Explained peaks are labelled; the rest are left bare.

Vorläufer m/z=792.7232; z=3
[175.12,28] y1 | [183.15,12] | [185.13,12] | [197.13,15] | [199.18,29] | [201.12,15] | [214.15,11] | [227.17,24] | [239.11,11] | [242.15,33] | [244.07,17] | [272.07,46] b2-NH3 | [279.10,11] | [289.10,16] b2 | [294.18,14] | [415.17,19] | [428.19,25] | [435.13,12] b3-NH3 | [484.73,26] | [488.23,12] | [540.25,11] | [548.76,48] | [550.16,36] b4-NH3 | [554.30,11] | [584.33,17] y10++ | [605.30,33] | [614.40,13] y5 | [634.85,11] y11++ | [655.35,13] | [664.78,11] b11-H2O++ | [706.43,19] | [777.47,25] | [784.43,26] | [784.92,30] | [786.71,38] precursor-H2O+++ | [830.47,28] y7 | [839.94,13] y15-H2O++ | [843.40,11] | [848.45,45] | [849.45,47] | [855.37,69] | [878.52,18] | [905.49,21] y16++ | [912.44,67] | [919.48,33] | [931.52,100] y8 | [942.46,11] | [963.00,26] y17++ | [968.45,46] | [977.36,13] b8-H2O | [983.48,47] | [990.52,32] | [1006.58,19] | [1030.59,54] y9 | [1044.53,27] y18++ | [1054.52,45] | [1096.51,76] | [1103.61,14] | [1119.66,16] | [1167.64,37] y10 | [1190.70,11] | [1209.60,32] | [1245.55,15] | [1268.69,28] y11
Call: QC(cam)YDLEGEITHVTSEVNILR (prob. 0.99)
Modifications: carbamidomethylation on C2
Monoisotopic mass: 2375.1427 Da
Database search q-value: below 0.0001
Taxon: Sparus aurata
Precursor neutral mass: 2375.148 Da

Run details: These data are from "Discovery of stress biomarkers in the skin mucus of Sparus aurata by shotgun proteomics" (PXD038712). organism=Sparus aurata. Recorded for this sample: material: skin mucus; treatment: hypoxia. Enzymatic digestion was performed using trypsin. The peptides were measured on Q Exactive.